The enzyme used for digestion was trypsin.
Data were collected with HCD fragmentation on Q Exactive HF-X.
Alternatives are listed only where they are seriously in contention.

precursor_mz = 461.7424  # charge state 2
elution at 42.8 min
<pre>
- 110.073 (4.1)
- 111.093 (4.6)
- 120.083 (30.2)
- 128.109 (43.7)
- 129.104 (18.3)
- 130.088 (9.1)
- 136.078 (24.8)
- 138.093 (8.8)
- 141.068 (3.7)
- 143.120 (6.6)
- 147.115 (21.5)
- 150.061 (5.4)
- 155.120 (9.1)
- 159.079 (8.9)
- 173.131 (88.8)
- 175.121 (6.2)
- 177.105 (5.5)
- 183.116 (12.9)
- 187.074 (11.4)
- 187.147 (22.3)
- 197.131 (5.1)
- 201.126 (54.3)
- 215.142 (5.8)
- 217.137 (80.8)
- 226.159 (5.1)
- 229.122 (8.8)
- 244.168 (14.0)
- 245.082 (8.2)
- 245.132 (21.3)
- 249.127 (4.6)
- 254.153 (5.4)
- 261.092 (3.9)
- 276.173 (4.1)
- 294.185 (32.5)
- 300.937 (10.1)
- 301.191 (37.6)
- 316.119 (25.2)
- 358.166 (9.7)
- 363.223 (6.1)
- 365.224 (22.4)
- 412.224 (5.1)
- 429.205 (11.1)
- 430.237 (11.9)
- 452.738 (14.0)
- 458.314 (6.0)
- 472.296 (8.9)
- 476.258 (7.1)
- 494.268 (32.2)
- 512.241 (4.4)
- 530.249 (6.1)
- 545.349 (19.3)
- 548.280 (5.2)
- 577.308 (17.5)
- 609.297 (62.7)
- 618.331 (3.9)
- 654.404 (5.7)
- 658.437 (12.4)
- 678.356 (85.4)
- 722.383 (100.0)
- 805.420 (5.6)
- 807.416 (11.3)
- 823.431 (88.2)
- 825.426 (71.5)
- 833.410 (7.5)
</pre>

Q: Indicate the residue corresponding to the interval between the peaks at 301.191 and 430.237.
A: The observed gap, 129.046, agrees with the residue mass of glutamate (E), 129.043.

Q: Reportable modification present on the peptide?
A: No, none to report.

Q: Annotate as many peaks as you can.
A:
m/z 120.083: immonium F
m/z 129.104: y1-H2O
m/z 130.088: y1-NH3
m/z 147.115: y1
m/z 217.137: a2
m/z 226.159: y2-H2O
m/z 244.168: y2
m/z 245.132: b2
m/z 301.191: y3
m/z 412.224: y4-H2O
m/z 430.237: y4
m/z 452.738: parent-H2O 2+
m/z 577.308: y5
m/z 678.356: y6
m/z 807.416: y7-H2O
m/z 825.426: y7

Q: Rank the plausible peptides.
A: PFTFEGPK - 99%

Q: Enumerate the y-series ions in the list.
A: y1, y2, y3, y4, y5, y6 and y7.

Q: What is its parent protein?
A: Cell division protein FtsZ (ftsZ, A0AAW8R9A9, Carnobacterium divergens), residues 136 to 143; it is shared, with other genes numbering 2.

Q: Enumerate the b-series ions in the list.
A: b2.